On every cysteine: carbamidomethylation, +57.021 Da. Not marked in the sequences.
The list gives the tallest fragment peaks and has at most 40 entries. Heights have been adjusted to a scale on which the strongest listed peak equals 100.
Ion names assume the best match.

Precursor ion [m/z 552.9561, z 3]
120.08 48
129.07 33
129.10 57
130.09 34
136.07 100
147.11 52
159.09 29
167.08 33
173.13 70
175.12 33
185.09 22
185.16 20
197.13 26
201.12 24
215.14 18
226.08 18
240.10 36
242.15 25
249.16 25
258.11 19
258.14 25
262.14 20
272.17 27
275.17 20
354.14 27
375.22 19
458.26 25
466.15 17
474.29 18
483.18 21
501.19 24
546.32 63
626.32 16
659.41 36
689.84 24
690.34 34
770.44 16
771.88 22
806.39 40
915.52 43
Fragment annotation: {"y_1": 147.11, "y_2": 275.17, "y_5": 546.32, "y_6": 659.41, "y_8": 915.52, "y_8++": 458.26, "b_4": 501.19, "y_1-H2O": 129.10, "y_1-NH3": 130.09, "y_2-NH3": 258.14, "y_7-NH3": 770.44, "b_2-H2O": 226.08, "b_3-H2O": 354.14, "b_4-H2O": 483.18}
Proposed peptides: {"ENQELQQQLGTLQK": 0.90}
Calculated mass: 1655.8479 Da
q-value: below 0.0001
Protein match: Diaphanous related formin 1 (DIAPH1, A0A671U9X0)
Protein's organism: Sparus aurata
Observed mass: 1655.846 Da
Order taken from the database: E1-E4, L5-Q6, G10-L12

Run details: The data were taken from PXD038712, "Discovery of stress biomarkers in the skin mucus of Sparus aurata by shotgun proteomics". Material from Sparus aurata was analysed. The sample: material: skin mucus; treatment: hypoxia. Peptides were generated by digestion with trypsin. Instrument: Q Exactive.